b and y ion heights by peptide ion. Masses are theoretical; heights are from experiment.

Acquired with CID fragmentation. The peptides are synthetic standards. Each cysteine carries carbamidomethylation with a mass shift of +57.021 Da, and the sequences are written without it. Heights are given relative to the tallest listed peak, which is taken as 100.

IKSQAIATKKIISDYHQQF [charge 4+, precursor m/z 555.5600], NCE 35
165.113=1% b3^2
166.086=17% y1
229.142=1% b4^2
242.186=18% b2
264.661=1% b5^2
280.135=1% y4^2
294.145=10% y2
314.531=3% b9^3
321.203=3% b6^2
329.218=4% b3
356.721=8% b7^2
357.229=3% b10^3
394.924=3% b11^3
407.245=3% b8^2
419.180=2% y6^2
422.203=13% y3
426.887=4% y10^3
432.618=3% b12^3
457.277=26% b4
461.629=2% b13^3
462.696=30% y7^2
469.586=8% y11^3
471.293=29% b9^2
503.268=24% y12^3
528.314=33% b5
554.326=1% b15^3
559.262=5% y4
564.642=3% y14^3
588.321=8% y15^3
641.398=20% b6
648.424=53% b12^2
691.940=32% b13^2
712.435=6% b7
722.326=29% y5
749.454=100% b14^2
754.399=31% y12^2
789.917=68% y13^2
813.483=3% b8
830.985=6% b15^2
837.353=15% y6
846.459=15% y14^2
881.978=21% y15^2
899.515=15% b16^2
924.385=22% y7
941.578=5% b9
963.544=8% b17^2
989.523=4% y17^2
1027.573=1% b18^2
1037.469=5% y8
1053.571=1% y18^2
1069.673=1% b10
1150.553=2% y9
1182.757=1% b11
1278.648=1% y10

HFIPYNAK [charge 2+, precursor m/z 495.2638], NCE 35
147.113=1% y1
218.150=2% y2
248.132=1% y4^2
248.139=1% b4^2
285.135=63% b2
296.658=1% y5^2
329.671=1% b5^2
332.193=2% y3
353.200=1% y6^2
386.692=2% b6^2
398.219=22% b3
422.211=1% b7^2
592.309=65% y5
658.335=4% b5
705.393=100% y6
772.378=7% b6
843.415=11% b7
852.461=48% y7

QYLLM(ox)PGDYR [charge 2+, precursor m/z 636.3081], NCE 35
292.129=4% b2
304.145=1% y5^2
338.182=25% y2
377.663=2% y6^2
405.213=8% b3
434.205=3% y7^2
453.209=1% y3
490.747=3% y8^2
510.231=2% y4
518.297=4% b4
572.279=2% y9^2
607.283=100% y5
665.333=11% b5
754.319=29% y6
762.385=1% b6
819.407=1% b7
867.403=13% y7
934.434=10% b8
980.487=10% y8
1097.497=1% b9
1143.550=1% y9